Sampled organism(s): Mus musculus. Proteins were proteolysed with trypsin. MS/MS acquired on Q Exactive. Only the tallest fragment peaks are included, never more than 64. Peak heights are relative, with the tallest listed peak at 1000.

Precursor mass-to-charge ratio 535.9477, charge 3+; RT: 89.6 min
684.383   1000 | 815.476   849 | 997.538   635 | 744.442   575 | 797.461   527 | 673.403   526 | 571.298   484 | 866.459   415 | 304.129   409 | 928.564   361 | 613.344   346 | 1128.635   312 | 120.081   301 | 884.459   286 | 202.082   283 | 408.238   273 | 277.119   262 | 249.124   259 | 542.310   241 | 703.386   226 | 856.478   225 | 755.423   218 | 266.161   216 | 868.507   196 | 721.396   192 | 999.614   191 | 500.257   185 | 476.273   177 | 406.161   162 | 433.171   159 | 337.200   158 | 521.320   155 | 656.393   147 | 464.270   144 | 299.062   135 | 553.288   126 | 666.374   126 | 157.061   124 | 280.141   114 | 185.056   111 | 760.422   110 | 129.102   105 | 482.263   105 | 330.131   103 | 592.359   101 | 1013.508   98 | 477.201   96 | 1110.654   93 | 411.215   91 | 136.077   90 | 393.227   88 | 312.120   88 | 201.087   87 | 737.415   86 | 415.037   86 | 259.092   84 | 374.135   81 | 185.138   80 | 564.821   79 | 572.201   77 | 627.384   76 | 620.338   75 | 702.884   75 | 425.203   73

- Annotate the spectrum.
  - y5, 673.403
- y5²⁺, 337.200
- y6, 744.442
- y7, 815.476
- y7²⁺, 408.238
- y8, 928.564
- y9, 999.614
- y10, 1128.635
- y10²⁺, 564.821
- y12²⁺, 702.884
- b2, 202.082
- y11-H2O²⁺, 620.338
- b2-NH3, 185.056
- AAH internal, 280.141
- EEA-H2O internal, 312.120
- EEA internal, 330.131
- LAAH internal, 393.227
- FEE internal, 406.161
- FEEA internal, 477.201
- HKYL internal, 542.310
- imm. F, 120.081
- imm. Y, 136.077

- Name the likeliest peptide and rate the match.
  SNFEEALAAHKYLL
Estimated probability: 99%
Competing matches: nothing close

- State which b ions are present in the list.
  b2.

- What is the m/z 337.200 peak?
  The ion at m/z 337.200 is y5²⁺, corresponding to the last 5 residues (HKYLL), charge 2+.

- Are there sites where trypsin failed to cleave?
  1, after K11.

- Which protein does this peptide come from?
  Protein disulfide-isomerase (P4hb, P09103), residues 34 to 47.